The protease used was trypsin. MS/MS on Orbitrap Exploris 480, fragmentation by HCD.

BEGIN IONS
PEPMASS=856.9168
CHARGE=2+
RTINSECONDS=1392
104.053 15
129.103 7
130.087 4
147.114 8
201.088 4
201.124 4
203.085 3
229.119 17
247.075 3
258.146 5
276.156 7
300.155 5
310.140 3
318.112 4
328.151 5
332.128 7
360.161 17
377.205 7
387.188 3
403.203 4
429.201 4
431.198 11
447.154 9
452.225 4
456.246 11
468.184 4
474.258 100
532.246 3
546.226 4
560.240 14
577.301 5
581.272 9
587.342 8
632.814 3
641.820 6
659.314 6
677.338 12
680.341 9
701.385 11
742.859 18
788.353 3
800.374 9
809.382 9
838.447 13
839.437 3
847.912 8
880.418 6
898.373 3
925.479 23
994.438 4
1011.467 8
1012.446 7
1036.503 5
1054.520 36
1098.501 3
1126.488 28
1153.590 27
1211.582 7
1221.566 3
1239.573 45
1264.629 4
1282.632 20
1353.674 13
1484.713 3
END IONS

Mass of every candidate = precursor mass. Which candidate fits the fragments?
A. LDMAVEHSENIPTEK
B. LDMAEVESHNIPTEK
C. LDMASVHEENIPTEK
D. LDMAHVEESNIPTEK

B fits best.

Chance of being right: 99%
Assignments: immonium M = 104.053, y1-H2O = 129.103, y1-NH3 = 130.087, y1 = 147.114, internal AE = 201.088, a2 = 201.124, internal MA = 203.085, b2 = 229.119, internal DM = 247.075, y2-H2O = 258.146, y2 = 276.156, internal AEV = 300.155, internal PTE-H2O = 310.140, internal DMA = 318.112, internal PTE = 328.151, internal MAE = 332.128, b3 = 360.161, y3 = 377.205, a4 = 403.203, internal AEVE = 429.201, b4 = 431.198, internal DMAE = 447.154, internal SHNI = 452.225, y4-H2O = 456.246, internal ESHN = 468.184, y4 = 474.258, a5 = 532.246, b5 = 560.240, y10(2+) = 577.301, y5 = 587.342, y11-H2O(2+) = 632.814, y11(2+) = 641.820, b6 = 659.314, y12(2+) = 677.338, y6 = 701.385, y13(2+) = 742.859, b7 = 788.353, y14(2+) = 800.374, y7 = 838.447, prec-H2O(2+) = 847.912, y8 = 925.479, b9-H2O = 994.438, b9 = 1012.446, y9-H2O = 1036.503, y9 = 1054.520, a10 = 1098.501, b10 = 1126.488, y10 = 1153.590, a11 = 1211.582, b11-H2O = 1221.566, b11 = 1239.573, y11-H2O = 1264.629, y11 = 1282.632, y12 = 1353.674, y13 = 1484.713